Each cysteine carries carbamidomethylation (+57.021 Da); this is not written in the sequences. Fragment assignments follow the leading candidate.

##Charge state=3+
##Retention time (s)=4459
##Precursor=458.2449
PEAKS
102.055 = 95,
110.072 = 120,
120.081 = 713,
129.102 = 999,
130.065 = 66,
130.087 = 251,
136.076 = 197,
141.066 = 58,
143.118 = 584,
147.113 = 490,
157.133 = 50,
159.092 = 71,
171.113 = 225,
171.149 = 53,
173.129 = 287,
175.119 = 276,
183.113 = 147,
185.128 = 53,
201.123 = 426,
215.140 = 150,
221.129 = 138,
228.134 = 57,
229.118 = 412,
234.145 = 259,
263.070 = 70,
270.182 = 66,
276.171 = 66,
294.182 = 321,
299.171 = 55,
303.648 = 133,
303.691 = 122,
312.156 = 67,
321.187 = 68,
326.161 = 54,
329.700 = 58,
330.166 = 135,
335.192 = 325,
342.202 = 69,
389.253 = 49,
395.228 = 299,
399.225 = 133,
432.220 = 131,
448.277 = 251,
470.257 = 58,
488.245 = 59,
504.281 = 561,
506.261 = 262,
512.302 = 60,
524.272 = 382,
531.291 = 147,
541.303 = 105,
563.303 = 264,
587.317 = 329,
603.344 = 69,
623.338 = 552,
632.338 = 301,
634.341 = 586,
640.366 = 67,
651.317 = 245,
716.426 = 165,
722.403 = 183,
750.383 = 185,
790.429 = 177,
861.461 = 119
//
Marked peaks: imm. E 102.055 | imm. F 120.081 | y1-H2O 129.102 | y1-NH3 130.087 | y1 147.113 | b2 276.171 | y2 294.182 | int VET-H2O 312.156 | b5++ 326.161 | int VET 330.166 | b3 389.253 | y3 395.228 | b4 504.281 | y4-H2O 506.261 | y4 524.272 | b5-CH4SO 587.317 | y5 623.338 | b5 651.317 | y6 722.403 | b6 750.383
Best hit: KFLDM[Oxidation]VVETFK
Confidence in the match: very high, 99%
Modifications: oxidation on M5 | Elemental formula: C64H101N13O18S | Monoisotopic mass: 1371.7108 Da | Error: +1.5 ppm | Intensity explained: 46% | Bond coverage: 9 of 10 | Protein: NAD-dependent succinate-semialdehyde dehydrogenase (IGS65_007430, A0AAX1K196) | Order taken from the database: K1-F2
Likely also present: AVVELAGVADITSK, charge 3, m/z 458.26; its peaks: b2 171.113 | y2 234.145 | b3 270.182 | y3 335.192 | b4 399.225 | y4 448.277 | y5 563.303 | y6 634.341 | b7 640.366 | y8 790.429 | y9 861.461

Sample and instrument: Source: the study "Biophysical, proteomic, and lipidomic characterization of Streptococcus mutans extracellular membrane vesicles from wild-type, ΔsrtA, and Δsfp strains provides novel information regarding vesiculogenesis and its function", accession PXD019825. Taxonomy: Streptococcus mutans serotype C. Conditions of this sample: material: cytoplasmic membrane; medium: Terleckyj defined medium; genotype: wild type. The proteins had been digested by trypsin. Run on Q Exactive HF.